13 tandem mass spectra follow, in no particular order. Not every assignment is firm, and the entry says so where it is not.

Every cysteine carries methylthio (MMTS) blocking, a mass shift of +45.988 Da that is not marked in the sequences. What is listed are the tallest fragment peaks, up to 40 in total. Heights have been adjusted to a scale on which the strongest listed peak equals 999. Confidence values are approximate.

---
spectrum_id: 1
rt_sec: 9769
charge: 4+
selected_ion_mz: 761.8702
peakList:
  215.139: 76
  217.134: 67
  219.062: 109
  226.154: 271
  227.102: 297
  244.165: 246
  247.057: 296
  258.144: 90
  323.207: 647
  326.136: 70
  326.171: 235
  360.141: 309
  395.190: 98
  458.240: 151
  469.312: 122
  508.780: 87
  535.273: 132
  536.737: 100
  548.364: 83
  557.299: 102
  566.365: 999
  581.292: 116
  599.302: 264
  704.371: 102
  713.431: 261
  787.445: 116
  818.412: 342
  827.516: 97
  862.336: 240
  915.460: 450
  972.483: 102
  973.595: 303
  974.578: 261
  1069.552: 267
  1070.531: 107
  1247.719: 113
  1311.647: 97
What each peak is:
- 244.165: y2
- 557.299: y6
- 704.371: y7
- 818.412: y9
- 915.460: y10
- 458.240: y10(2+)
- 972.483: y11
- 1069.552: y12
- 535.273: y12(2+)
- 1311.647: y16
- 599.302: b5
- 862.336: b7
- 226.154: y2-H2O
- 581.292: b5-H2O
- 215.139: a2
- 258.144: internal-ISG
Candidates:
1. ELEQVCNPIISGLYQGAGGPGPGGFGAQGPK (very likely)
Elemental formula: C133H206N36O42S2
Error: -0.5 ppm
Share of listed intensity explained: 39%
Protein match: Heat shock 70 kDa protein 1A (HSPA1A, P0DMV8)
Precursor neutral mass: 3043.452 Da

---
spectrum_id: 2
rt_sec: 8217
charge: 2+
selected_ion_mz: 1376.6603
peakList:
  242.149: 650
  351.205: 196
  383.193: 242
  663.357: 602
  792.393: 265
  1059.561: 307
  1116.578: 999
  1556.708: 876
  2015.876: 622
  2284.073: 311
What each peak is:
- 663.357: y6
- 792.393: y7
- 1059.561: y10
- 1116.578: y11
- 1556.708: y14
- 2015.876: y19
- 242.149: b2
- 383.193: internal-PAVD
Candidates:
1. LQVEPAVDTSGVQCYGPGIEGQGVFR (very likely)
Elemental formula: C119H186N32O39S2
Error: +2.3 ppm
Share of listed intensity explained: 90%
Protein match: Filamin-A (FLNA, P21333)
Precursor neutral mass: 2751.306 Da

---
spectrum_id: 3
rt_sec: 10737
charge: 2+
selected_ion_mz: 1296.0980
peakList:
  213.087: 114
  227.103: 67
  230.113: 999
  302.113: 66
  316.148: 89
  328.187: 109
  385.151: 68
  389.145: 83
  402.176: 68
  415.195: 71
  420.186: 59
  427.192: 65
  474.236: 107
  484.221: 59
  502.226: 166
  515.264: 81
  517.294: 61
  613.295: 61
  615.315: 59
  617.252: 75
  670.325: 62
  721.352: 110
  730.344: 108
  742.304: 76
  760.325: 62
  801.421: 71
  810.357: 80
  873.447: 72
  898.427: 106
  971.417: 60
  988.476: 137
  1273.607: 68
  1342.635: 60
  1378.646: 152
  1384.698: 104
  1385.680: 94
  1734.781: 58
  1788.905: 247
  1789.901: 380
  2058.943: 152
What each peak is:
- 517.294: y4
- 1384.698: y11
- 2058.943: y17
- 420.186: b4
- 302.113: b3-NH3
- 402.176: b4-H2O
- 515.264: b5-H2O
- 613.295: b6-NH3
Candidates:
1. GNFTLPEVAECFDEITYVELQK (toss-up)
Precursor neutral mass: 2590.181 Da

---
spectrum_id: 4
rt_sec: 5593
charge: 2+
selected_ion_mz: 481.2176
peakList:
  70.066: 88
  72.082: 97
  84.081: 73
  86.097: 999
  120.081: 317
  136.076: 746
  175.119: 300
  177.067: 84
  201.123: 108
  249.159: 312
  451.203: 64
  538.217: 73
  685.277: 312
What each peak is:
- 175.119: y1
- 538.217: y4
- 685.277: y5
- 249.159: a2
- 72.082: immonium V
- 86.097: immonium L/I
- 120.081: immonium F
- 136.076: immonium Y
Candidates:
1. LYFCVDR (very likely)
Elemental formula: C43H64N10O11S2
Error: +0.9 ppm
Share of listed intensity explained: 88%
Protein match: Insulin receptor substrate 4 (IRS4, O14654)
Precursor neutral mass: 960.421 Da

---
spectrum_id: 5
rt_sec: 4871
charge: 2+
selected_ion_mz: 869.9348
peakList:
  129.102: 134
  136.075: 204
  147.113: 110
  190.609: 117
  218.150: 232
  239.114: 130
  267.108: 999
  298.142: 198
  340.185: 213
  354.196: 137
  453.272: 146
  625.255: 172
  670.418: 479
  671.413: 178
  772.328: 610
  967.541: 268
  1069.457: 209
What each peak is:
- 147.113: y1
- 218.150: y2
- 670.418: y6
- 967.541: y9
- 267.108: b2
- 625.255: b5
- 772.328: b6
- 1069.457: b9
- 129.102: y1-H2O
- 239.114: a2
- 298.142: internal-PAE
- 340.185: internal-EPL
- 453.272: internal-PLEL
Candidates:
1. HETEQFPAEPLELAK (very likely)
Elemental formula: C78H119N19O26
Error: -1.3 ppm
Share of listed intensity explained: 86%
Protein match: Transcription elongation factor SPT6 (SUPT6H, Q7KZ85)
Precursor neutral mass: 1737.855 Da

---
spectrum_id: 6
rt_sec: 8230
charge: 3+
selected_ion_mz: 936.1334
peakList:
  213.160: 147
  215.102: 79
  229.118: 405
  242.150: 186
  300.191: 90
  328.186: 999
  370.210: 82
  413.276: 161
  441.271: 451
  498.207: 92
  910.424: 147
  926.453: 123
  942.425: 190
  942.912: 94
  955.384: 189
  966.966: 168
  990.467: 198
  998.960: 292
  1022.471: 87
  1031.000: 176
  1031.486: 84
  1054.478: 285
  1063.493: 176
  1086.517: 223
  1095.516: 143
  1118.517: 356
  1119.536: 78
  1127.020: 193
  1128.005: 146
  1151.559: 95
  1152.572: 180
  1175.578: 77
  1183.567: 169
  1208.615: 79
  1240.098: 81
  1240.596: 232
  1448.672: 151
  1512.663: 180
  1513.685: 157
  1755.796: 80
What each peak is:
- 498.207: y4
- 955.384: y8
- 1512.663: y14
- 942.425: y17(2+)
- 998.960: y18(2+)
- 1127.020: y20(2+)
- 1183.567: y21(2+)
- 1240.098: y22(2+)
- 229.118: b2
- 328.186: b3
- 441.271: b4
- 1175.578: y11-CH4SO
- 1448.672: y14-CH4SO
- 910.424: y17-CH4SO(2+)
- 966.966: y18-CH4SO(2+)
- 1054.478: y19-NH3(2+)
- 1118.517: y20-NH3(2+)
- 1151.559: y21-CH4SO(2+)
- 300.191: a3
- 413.276: a4
- 213.160: internal-VL
- 215.102: internal-DV
- 242.150: internal-LQ
- 370.210: internal-LQQ
- 1240.596: y22(2+) M+1
Candidates:
1. IDVLLQQIEELGSEGKVEEAQGM[Oxidation]M[Oxidation]K (very likely)
Elemental formula: C118H200N30O44S2
Error: +0.3 ppm
Share of listed intensity explained: 73%
Protein match: Luc7-like protein 3 (LUC7L3, O95232)
Precursor neutral mass: 2805.378 Da

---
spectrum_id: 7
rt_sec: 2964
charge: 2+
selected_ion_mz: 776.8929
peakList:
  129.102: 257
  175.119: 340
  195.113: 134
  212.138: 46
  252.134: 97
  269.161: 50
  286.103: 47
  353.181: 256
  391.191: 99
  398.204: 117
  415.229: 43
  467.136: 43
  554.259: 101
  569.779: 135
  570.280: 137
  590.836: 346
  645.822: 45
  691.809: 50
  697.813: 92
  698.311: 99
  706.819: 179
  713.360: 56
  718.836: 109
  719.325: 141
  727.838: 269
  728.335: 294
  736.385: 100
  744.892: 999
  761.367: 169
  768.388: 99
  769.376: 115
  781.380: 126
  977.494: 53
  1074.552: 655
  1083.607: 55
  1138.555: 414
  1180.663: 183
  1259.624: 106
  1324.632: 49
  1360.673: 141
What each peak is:
- 175.119: y1
- 391.191: y3
- 554.259: y4
- 781.380: y6
- 1138.555: y9
- 569.779: y9(2+)
- 415.229: b4
- 1074.552: y9-CH4SO
- 1360.673: y12-CH4SO
- 212.138: b2-H2O
- 269.161: b3-H2O
- 398.204: b4-NH3
- 744.892: parent-CH4SO(2+)
- 768.388: parent-NH3(2+)
- 570.280: y9(2+) M+1
Candidates:
1. KTGQPM[Oxidation]INLYTDR (very likely)
Elemental formula: C66H109N19O22S
Error: -0.2 ppm
Share of listed intensity explained: 51%
Protein match: RNA-binding protein FUS (FUS, P35637)
Precursor neutral mass: 1551.771 Da

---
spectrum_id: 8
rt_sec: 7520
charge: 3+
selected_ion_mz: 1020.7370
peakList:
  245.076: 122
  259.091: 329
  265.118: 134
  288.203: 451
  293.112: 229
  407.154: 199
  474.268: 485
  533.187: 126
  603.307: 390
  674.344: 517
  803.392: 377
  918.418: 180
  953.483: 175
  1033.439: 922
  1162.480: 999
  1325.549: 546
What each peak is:
- 288.203: y2
- 474.268: y4
- 603.307: y5
- 674.344: y6
- 803.392: y7
- 918.418: y8
- 1033.439: y9
- 1162.480: y10
- 1325.549: y11
- 407.154: b3
- 245.076: internal-DE
- 259.091: internal-EE
- 265.118: internal-EY-CO
- 293.112: internal-EY
Candidates:
1. YNEYDEELEEEYEYEDDEAEGEIR (very likely)
Elemental formula: C130H178N28O58
Error: +1.7 ppm
Share of listed intensity explained: 95%
Protein match: Transcription elongation factor SPT6 (SUPT6H, Q7KZ85)
Precursor neutral mass: 3059.189 Da

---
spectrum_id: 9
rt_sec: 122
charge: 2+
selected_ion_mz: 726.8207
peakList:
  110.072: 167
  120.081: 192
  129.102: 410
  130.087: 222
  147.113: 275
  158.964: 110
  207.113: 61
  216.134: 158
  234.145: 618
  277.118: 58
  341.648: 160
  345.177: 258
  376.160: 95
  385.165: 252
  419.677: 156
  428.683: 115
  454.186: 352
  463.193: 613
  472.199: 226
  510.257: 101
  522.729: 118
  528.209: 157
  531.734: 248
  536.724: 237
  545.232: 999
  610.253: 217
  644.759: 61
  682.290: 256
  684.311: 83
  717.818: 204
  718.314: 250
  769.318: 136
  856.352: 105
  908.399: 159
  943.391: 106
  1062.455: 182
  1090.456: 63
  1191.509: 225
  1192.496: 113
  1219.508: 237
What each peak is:
- 147.113: y1
- 234.145: y2
- 510.257: y4
- 684.311: y6
- 908.399: y8
- 545.232: b5
- 682.290: b6
- 341.648: b6(2+)
- 769.318: b7
- 385.165: b7(2+)
- 856.352: b8
- 428.683: b8(2+)
- 943.391: b9
- 472.199: b9(2+)
- 1090.456: b10
- 1219.508: b11
- 610.253: b11(2+)
- 129.102: y1-H2O
- 130.087: y1-NH3
- 216.134: y2-H2O
- 345.177: y3-H2O
- 528.209: b5-NH3
- 376.160: b7-H2O(2+)
- 419.677: b8-H2O(2+)
- 463.193: b9-H2O(2+)
- 536.724: b10-H2O(2+)
- 644.759: b12-H2O(2+)
- 1062.455: a10
- 1191.509: a11
- 717.818: parent-H2O(2+)
- 718.314: parent-NH3(2+)
- 277.118: internal-FE
- 110.072: immonium H
- 120.081: immonium F
Candidates:
1. REGSDHSSSFESK (near certain)
Elemental formula: C58H89N19O25
Error: -0.6 ppm
Share of listed intensity explained: 89%
Protein match: PHD finger protein 3 (PHF3, Q92576)
Precursor neutral mass: 1451.627 Da

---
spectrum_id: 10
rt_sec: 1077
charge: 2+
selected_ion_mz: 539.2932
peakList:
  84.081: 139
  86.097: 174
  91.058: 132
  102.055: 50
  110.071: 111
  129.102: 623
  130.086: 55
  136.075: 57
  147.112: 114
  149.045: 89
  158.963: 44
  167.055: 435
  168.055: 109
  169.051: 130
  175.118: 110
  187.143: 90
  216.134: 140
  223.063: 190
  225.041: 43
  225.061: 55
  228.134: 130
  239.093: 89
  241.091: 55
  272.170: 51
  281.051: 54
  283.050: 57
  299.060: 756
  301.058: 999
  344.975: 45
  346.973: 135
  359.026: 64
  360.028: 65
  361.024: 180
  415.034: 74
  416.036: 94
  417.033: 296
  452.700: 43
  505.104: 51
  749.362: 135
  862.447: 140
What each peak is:
- 147.112: y1
- 749.362: y7
- 862.447: y8
- 216.134: b2
- 129.102: y1-H2O
- 130.086: y1-NH3
- 84.081: immonium K-NH3
- 86.097: immonium L/I
- 102.055: immonium E
Candidates:
1. SKIDALSSEK (very likely)
Elemental formula: C45H80N12O18
Error: +0.5 ppm
Share of listed intensity explained: 25%
Protein match: Centrosomal protein of 70 kDa (CEP70, Q8NHQ1)
Precursor neutral mass: 1076.572 Da

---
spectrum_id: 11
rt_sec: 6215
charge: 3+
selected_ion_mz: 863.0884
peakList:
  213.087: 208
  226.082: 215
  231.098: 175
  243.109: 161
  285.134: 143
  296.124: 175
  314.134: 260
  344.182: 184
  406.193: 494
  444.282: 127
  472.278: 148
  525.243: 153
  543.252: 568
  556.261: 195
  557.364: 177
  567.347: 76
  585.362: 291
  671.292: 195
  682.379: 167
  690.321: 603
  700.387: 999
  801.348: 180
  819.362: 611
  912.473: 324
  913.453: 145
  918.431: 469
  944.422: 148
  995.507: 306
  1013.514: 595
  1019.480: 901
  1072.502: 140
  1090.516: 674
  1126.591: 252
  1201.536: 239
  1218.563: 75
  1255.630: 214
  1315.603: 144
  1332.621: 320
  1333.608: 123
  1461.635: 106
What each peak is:
- 406.193: y4
- 543.252: y5
- 690.321: y6
- 819.362: y7
- 918.431: y8
- 1019.480: y9
- 1090.516: y10
- 1218.563: y11
- 1332.621: y12
- 472.278: b4
- 585.362: b5
- 700.387: b6
- 912.473: b8
- 1013.514: b9
- 1126.591: b10
- 1255.630: b11
- 525.243: y5-H2O
- 801.348: y7-H2O
- 1072.502: y10-H2O
- 1201.536: y11-NH3
- 1315.603: y12-NH3
- 567.347: b5-H2O
- 682.379: b6-H2O
- 995.507: b9-H2O
- 444.282: a4
- 557.364: a5
- 213.087: internal-DP
- 231.098: internal-TE
- 243.109: internal-NQ
- 285.134: internal-FH
- 296.124: internal-PDT-H2O
- 314.134: internal-PDT
- 344.182: internal-TEI
- 556.261: internal-PDTLE
Candidates:
1. KTEILDPDTLENQATVEFHSGDK (near certain)
Elemental formula: C111H175N29O42
Error: -0.6 ppm
Share of listed intensity explained: 92%
Protein match: PHD finger protein 3 (PHF3, Q92576)
Precursor neutral mass: 2586.243 Da

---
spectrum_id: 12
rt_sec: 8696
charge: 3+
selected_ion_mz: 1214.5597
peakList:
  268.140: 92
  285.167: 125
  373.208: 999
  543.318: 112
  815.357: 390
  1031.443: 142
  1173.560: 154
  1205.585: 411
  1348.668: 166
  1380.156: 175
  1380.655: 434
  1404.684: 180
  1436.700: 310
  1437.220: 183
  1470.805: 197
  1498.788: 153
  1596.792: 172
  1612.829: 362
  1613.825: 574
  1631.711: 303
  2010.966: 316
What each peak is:
- 373.208: y3
- 543.318: y5
- 1631.711: y14
- 1205.585: y21(2+)
- 1380.156: y24(2+)
- 1436.700: y25(2+)
- 2010.966: b18
- 1380.655: y24(2+) M+1
Candidates:
1. CSEGSFLLTTFPRPVTVEPM[Oxidation]DQLDDEEGLPEK (toss-up)
Precursor neutral mass: 3640.657 Da

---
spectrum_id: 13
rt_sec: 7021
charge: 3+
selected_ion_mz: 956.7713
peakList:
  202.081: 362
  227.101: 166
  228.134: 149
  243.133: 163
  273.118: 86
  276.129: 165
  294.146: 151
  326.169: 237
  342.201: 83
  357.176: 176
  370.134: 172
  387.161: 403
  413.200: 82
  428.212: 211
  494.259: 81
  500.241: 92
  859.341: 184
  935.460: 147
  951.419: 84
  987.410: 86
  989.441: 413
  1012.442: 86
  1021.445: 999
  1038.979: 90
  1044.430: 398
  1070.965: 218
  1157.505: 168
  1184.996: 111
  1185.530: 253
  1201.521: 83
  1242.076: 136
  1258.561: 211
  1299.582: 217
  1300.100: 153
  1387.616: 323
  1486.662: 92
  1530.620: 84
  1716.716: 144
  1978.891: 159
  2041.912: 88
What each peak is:
- 294.146: y2
- 859.341: y7
- 1530.620: y14
- 1716.716: y16
- 1021.445: y19(2+)
- 1070.965: y20(2+)
- 202.081: b2
- 387.161: b4
- 500.241: b5
- 989.441: y19-CH4SO(2+)
- 1012.442: y19-H2O(2+)
- 1038.979: y20-CH4SO(2+)
- 370.134: b4-NH3
- 273.118: internal-SGQ
- 326.169: internal-VPE
- 342.201: internal-IEV
- 413.200: internal-PEVS
- 428.212: internal-GQIE
Candidates:
1. NSGQIEVVPEVSVSSSHSSVSSCLEM[Oxidation]K (very likely)
Elemental formula: C116H194N32O46S3
Error: -2.3 ppm
Share of listed intensity explained: 53%
Protein match: PHD finger protein 3 (PHF3, Q92576)
Precursor neutral mass: 2867.292 Da

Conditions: The origin of the sample is Homo sapiens. Conditions of this sample: strain: HEK293T; material: cells (anti-FLAG immunoprecipitate); time: 48 h after transfection; extract: glycine eluate, trypsin digest. Proteolytic enzyme: trypsin. Instrument: Q Exactive; fragmentation: HCD.